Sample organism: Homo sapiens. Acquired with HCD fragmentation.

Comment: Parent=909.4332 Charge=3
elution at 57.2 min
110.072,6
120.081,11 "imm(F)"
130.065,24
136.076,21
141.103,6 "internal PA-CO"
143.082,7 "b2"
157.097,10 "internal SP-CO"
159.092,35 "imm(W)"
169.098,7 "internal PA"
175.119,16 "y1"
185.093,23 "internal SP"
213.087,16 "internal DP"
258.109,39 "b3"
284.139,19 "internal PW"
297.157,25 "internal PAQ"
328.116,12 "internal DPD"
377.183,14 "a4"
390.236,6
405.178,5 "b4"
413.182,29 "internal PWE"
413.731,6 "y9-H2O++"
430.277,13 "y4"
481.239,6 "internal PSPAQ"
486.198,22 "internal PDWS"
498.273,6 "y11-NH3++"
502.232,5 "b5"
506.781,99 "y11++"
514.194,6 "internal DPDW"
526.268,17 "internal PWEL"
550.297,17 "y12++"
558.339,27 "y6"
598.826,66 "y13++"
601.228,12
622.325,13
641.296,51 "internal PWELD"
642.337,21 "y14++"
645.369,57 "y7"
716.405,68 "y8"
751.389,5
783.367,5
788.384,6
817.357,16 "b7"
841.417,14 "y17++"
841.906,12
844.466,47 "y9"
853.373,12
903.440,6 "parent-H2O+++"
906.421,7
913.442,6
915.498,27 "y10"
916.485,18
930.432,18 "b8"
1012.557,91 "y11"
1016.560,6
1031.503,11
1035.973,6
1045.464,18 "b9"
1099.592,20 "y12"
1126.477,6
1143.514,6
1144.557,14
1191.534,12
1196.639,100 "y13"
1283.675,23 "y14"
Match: AADFPWELDPDWSPSPAQASGAAALR
Chance of being right: 99%
Modifications: none; Calculated monoisotopic mass: 2725.2772 Da; Explained intensity: 84%; Cleavages seen: 18 of 25